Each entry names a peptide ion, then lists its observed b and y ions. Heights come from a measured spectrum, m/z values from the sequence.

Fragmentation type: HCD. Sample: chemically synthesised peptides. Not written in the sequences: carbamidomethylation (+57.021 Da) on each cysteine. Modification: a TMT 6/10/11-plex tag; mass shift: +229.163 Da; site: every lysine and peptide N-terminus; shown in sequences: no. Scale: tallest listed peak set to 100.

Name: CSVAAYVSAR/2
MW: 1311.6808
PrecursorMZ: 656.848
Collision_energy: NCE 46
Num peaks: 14
175.1190 100 y1+
246.1561 11 y2+
333.1881 15 y3+
390.2009 33 b1+
432.2565 10 y4+
477.2329 46 b2+
576.3013 56 b3+
595.3198 8 y5+
647.3384 100 b4+
666.3569 5 y6+
718.3755 81 b5+
737.3940 7 y7+
881.4388 15 b6+
923.4945 6 y9+

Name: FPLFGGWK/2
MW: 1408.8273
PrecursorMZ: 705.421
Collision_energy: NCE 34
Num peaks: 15
376.2757 23 y1+
377.2386 90 b1+
412.2368 3 y5++
474.2914 5 b2+
517.3052 15 y7++
562.3550 5 y2+
587.3754 10 b3+
619.3765 9 y3+
676.3979 27 y4+
734.4438 11 b4+
791.4653 3 b5+
823.4664 24 y5+
848.4868 3 b6+
936.5505 6 y6+
1033.6033 100 y7+

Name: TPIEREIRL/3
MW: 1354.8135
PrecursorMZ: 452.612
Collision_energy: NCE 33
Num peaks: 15
132.1019 9 y1+
288.2030 41 y2+
331.2179 100 b1+
343.7190 41 y5++
401.2871 55 y3+
408.2403 5 y6++
413.7528 32 b5++
428.2707 5 b2+
464.7823 18 y7++
478.2741 73 b6++
513.3087 36 y8++
530.3297 32 y4+
534.8162 23 b7++
541.3547 41 b3+
670.3973 41 b4+

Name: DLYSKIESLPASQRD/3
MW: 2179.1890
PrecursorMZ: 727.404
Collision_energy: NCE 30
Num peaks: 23
134.0448 1 y1+
290.1459 4 y2+
345.1971 28 b1+
418.2045 3 y3+
458.2812 14 b2+
533.3209 27 b5++
589.8629 35 b6++
621.3445 8 b3+
654.3842 63 b7++
673.3264 52 y6+
697.9002 53 b8++
736.9172 8 y11++
754.4423 100 b9++
780.4332 17 y12++
786.4105 6 y7+
838.4872 20 b11++
861.9648 14 y13++
873.4424 25 y8+
882.0032 8 b12++
918.5068 23 y14++
946.0325 5 b13++
1002.4850 16 y9+
1115.5691 7 y10+

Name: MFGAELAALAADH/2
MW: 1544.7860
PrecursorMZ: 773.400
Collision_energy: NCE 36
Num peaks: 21
156.0768 100 y1+
271.1037 50 y2+
342.1408 27 y3+
361.2107 19 b1+
413.1779 24 y4+
508.2791 9 b2+
526.2620 8 y5+
565.3006 9 b3+
597.2991 5 y6+
636.3377 13 b4+
668.3362 2 y7+
765.3802 63 b5+
781.4203 1 y8+
878.4644 33 b6+
949.5015 40 b7+
1020.5386 49 b8+
1038.5215 1 y11+
1133.6227 16 b9+
1204.6598 10 b10+
1275.6969 3 b11+
1390.7238 7 b12+

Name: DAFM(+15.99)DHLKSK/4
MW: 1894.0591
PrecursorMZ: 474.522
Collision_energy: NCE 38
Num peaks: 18
345.1971 12 b1+
357.5744 20 y5+++
376.2757 8 y1+
395.9167 3 y6+++
410.7865 87 y3++
416.2343 31 b2+
444.9285 2 y7+++
463.3078 25 y2+
467.3285 100 y4++
478.2602 1 b8+++
481.7156 5 b6++
517.6304 1 y9+++
535.8580 27 y5++
563.3027 27 b3+
593.3714 15 y6++
666.8891 1 y7++
710.3381 2 b4+
825.3651 6 b5+

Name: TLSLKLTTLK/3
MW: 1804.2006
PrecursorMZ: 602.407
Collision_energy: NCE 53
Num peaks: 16
331.2179 100 b1+
376.2757 70 y1+
444.3019 47 b2+
489.3598 25 y2+
501.3416 18 b5++
531.3340 73 b3+
557.8837 3 b6++
581.4022 1 y6++
590.4075 17 y3+
608.4075 3 b7++
644.4180 20 b4+
658.9313 1 b8++
681.4603 1 y8++
691.4551 18 y4+
804.5392 7 y5+
1001.6760 1 b5+

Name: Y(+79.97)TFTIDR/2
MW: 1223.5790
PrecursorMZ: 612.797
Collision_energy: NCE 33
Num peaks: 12
175.1190 100 y1+
290.1459 13 y2+
403.2299 7 y3+
473.1999 7 b1+
504.2776 4 y4+
574.2476 4 b2+
651.3461 2 y5+
721.3160 5 b3+
752.3937 3 y6+
822.3636 7 b4+
935.4477 4 b5+
1050.4746 21 b6+

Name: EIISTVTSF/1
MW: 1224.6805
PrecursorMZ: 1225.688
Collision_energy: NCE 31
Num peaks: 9
354.1660 1 y3+
359.2128 55 b1+
472.2969 100 b2+
585.3809 99 b3+
672.4130 68 b4+
773.4606 89 b5+
872.5291 68 b6+
973.5767 50 b7+
1060.6088 15 b8+

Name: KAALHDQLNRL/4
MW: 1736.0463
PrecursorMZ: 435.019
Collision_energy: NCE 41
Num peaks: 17
288.2030 2 y2+
294.2177 7 b1++
327.2199 2 b5+++
329.7362 32 b2++
365.2548 100 b3++
365.5623 6 b6+++
402.2459 15 y3+
408.2485 1 b7+++
421.7968 34 b4++
490.3263 1 b5++
515.3300 6 y4+
547.8398 3 b6++
587.4281 1 b1+
643.3886 5 y5+
658.4652 2 b2+
729.5023 2 b3+
758.4155 4 y6+

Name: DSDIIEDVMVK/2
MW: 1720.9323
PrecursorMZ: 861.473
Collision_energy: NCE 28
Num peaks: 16
376.2757 100 y1+
432.2292 18 b2+
475.3441 24 y2+
547.2561 92 b3+
606.3846 27 y3+
660.3402 38 b4+
705.4531 50 y4+
773.4243 29 b5+
902.4669 18 b6+
949.5226 31 y6+
1017.4938 66 b7+
1062.6067 21 y7+
1116.5623 19 b8+
1175.6907 29 y8+
1346.6711 18 b10+
1377.7496 15 y10+

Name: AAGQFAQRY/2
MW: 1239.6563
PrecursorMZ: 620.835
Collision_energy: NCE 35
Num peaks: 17
182.0812 23 y1+
269.1426 2 y4++
301.2073 66 b1+
338.1823 12 y2+
372.2444 33 b2+
429.2659 18 b3+
466.2408 6 y3+
530.2985 57 b8++
537.2780 9 y4+
557.3245 100 b4+
684.3464 9 y5+
704.3929 57 b5+
775.4300 45 b6+
812.4050 4 y6+
869.4265 17 y7+
903.4886 17 b7+
940.4636 26 y8+

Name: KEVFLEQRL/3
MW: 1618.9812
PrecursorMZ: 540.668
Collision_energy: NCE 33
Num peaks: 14
132.1019 3 y1+
294.2177 6 b1++
358.7390 35 b2++
408.2732 23 b3++
416.2616 54 y3+
481.8074 29 b4++
538.3494 46 b5++
545.3042 5 y4+
602.8707 100 b6++
658.3882 9 y5+
666.9000 18 b7++
805.4567 17 y6+
904.5251 9 y7+
1033.5676 6 y8+

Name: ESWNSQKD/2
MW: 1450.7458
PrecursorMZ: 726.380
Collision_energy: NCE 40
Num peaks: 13
359.2128 100 b1+
446.2448 70 b2+
491.3027 58 y2+
619.3613 22 y3+
632.3242 27 b3+
659.8615 14 b7++
706.3933 45 y4+
746.3671 49 b4+
820.4362 27 y5+
833.3991 28 b5+
961.4577 21 b6+
1006.5155 15 y6+
1093.5476 24 y7+